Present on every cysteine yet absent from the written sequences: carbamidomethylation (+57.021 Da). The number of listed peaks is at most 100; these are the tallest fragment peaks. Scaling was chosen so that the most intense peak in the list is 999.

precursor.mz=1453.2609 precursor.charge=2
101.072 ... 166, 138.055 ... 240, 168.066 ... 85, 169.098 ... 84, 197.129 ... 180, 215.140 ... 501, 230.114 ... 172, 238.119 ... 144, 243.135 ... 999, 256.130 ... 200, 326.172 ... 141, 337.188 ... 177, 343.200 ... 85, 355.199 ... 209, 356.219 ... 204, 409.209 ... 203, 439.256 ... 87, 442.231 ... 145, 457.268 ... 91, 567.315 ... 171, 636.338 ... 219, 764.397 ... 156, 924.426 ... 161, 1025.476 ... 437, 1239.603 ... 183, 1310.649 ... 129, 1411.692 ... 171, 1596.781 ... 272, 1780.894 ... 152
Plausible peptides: {"LELTQPASVSVALGQTATITCQGGIFDK": "very likely, 90%"}
Modifications: only the fixed ones
Formula: C126H209N33O43S
Calculated mass: 2904.4903 Da
Precursor error: +5.8 ppm
Intensity explained: 87%
Cleavages seen: 13 of 27
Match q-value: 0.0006
Precursor neutral mass: 2904.507 Da
Specificity: one end was not made by the enzyme
Stretches of unproven order: L1-E2, Q5-V11, A12-L13, G14-Q15, T18-I19, G23-I25, F26-K28
Explained peaks:
243.135,b2
215.140,a2
1025.476,y9
1596.781,y15
636.338,y6
355.199,internal PASV
356.219,b3
409.209,y3
256.130,internal PAS
1239.603,y11
230.114,internal TQ
1411.692,y13
567.315,b5-18
101.072,imm. Q
924.426,y8
764.397,y7
1780.894,y17
442.231,internal PASVS
238.119,internal PAS-18
1310.649,y12
457.268,b4
439.256,b4-18
343.200,internal LTQ
169.098,internal PA

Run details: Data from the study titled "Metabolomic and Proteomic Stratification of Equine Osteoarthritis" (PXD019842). The sample analysed here came from Equus caballus. Digest: trypsin. The instrument used was Q Exactive.